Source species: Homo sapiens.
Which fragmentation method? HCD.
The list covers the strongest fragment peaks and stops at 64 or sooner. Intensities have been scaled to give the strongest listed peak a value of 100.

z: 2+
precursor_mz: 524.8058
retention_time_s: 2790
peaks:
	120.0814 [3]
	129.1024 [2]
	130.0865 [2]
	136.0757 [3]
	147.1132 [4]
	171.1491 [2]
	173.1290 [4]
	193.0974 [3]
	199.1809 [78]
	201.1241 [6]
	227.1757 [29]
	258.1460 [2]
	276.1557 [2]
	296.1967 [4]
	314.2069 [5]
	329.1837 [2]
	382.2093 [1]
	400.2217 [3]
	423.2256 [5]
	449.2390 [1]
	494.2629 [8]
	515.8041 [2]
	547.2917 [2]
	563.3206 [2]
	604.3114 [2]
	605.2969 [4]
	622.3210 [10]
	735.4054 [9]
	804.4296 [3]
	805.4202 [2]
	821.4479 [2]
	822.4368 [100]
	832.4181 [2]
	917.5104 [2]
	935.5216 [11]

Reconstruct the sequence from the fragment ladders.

The uncharged mass of the precursor at m/z 524.8058 (2+) is 1047.597 Da.

Series: y; read from: C-terminus; start: water plus a proton (19.018):
y1 147.1132: +128.0954 = K
y2 276.1557: +129.0425 = maybe E
y3 423.2256: +147.0699 = F
y4 494.2629: +71.0373 = A
y5 622.3210: +128.0581 = Q
y6 735.4054: +113.0844 = L/I
y7 822.4368: +87.0314 = S
y8 935.5216: +113.0848 = L/I
Whole peptide (MH+) minus the last y ion: 113.08 = L/I

Here is the b series, read from the N-terminus and starting from a proton (1.007):
b2 227.1757: +226.1684 = maybe L/I + L/I
b3 314.2069: +87.0312 = S

Putting the steps together: LLSLQAF<129.0425>K. This is not a full sequence. L = Leu or Ile.

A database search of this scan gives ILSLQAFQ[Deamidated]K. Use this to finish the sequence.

Q[Deamidated] weighs 129.043, for the gap of 129.0425.
Calculated mass 1047.596 Da; observed 1047.597 Da.

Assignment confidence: firm, 99%
Assignments:
* 120.0814 = immonium F
* 129.1024 = y(1)-H2O
* 130.0865 = y(1)-NH3
* 147.1132 = y(1)
* 173.1290 = int. LS-CO
* 199.1809 = a(2)
* 201.1241 = int. LS
* 227.1757 = b(2)
* 258.1460 = y(2)-H2O
* 276.1557 = y(2)
* 296.1967 = b(3)-H2O
* 314.2069 = b(3)
* 329.1837 = int. SLQ
* 400.2217 = int. SLQA
* 423.2256 = y(3)
* 494.2629 = y(4)
* 515.8041 = parent-H2O²⁺
* 605.2969 = y(5)-NH3
* 622.3210 = y(5)
* 735.4054 = y(6)
* 804.4296 = y(7)-H2O
* 822.4368 = y(7)
* 917.5104 = y(8)-H2O
* 935.5216 = y(8)